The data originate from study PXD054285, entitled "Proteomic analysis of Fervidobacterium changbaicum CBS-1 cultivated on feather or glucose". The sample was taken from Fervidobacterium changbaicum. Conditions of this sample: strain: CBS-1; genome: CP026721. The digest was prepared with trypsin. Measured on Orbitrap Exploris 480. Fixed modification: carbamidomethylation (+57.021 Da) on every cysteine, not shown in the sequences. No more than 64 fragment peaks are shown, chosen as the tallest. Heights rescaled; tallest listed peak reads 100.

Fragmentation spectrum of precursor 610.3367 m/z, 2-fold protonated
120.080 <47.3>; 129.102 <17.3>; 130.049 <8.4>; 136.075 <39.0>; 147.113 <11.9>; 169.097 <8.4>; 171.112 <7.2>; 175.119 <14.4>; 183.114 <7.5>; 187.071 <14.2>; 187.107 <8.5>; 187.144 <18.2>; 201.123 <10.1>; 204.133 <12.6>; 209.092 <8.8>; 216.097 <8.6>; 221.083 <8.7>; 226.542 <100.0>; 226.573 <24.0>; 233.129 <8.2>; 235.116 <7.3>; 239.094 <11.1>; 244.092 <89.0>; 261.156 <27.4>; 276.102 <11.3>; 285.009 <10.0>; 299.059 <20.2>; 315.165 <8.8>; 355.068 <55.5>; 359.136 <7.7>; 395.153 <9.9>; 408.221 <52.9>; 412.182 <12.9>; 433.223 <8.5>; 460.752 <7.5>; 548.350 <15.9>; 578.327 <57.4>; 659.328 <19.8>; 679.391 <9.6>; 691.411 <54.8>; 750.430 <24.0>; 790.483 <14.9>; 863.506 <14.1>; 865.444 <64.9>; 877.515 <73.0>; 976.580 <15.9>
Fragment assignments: 147.113 [y1 +K] | 204.133 [y2 +G] | 261.156 [y3 +G] | 408.221 [y4 +F] | 578.327 [y6 +GI] | 691.411 [y7 +L] | 790.483 [y8 +V] | 877.515 [y9 +S] | 976.580 [y10 +V] | 244.092 [b3 +GGE] | 129.102 [y1-H2O] | 187.107 [y2-NH3] | 412.182 [b5-H2O] | 216.097 [a3] | 171.112 [int. LG] | 187.071 [int. GE] | 120.080 [Imm-F]
Proposed peptide: GGEVSVLGIFGGK
Reliability: almost certain
Modifications: none
Elemental formula: C55H90N14O17
Theoretical neutral mass: 1218.6608 Da
Bonds covered: 9 of 12
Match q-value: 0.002
Source protein: L-threonine 3-dehydrogenase (CBS1_05695, A0ABX5QUQ6)
Location: 258-270
Observed mass: 1218.659 Da
Stretches of unproven order: G1-E3, G8-I9